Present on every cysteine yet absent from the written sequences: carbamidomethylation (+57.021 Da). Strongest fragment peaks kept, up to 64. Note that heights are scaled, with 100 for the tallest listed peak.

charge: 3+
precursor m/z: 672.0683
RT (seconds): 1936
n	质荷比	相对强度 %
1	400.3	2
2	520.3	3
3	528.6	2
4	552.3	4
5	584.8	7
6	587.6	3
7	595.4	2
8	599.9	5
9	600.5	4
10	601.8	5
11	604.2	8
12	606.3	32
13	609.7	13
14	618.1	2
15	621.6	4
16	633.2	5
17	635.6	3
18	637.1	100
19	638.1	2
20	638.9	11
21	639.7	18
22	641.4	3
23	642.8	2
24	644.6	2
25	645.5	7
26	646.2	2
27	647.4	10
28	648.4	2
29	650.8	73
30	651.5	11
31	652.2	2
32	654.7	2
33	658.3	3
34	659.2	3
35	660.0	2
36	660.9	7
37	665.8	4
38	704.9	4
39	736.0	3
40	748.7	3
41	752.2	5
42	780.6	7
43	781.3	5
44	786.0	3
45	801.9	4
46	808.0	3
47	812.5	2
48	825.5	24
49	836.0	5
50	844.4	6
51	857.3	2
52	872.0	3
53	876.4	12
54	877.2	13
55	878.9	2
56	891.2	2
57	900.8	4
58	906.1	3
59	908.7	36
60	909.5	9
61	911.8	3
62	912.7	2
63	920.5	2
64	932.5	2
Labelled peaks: 400.3 is y3 +KPR, 641.4 is y5 +LK, 908.7 is y16²⁺, 606.3 is y16³⁺
Hits: {"VVGAQSLKEM(ox)VSKLKKPR": "very high, 99%"}
Calculated monoisotopic mass: 2013.1769 Da
Mass error: +3.1 ppm
Matched intensity: 14%
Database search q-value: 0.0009
Species: Homo sapiens
Observed mass: 2013.183 Da

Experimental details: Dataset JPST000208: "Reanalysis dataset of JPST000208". Sample organism: Homo sapiens. Conditions of this sample: material: cultured cells; health: colorectal cancer; mixed cell lines: SW480 (non-metastatic) and SW620 (metastatic). Protease: trypsin. The instrument in this experiment was LTQ Orbitrap Velos. Fragment tolerance: 0.5 m/z.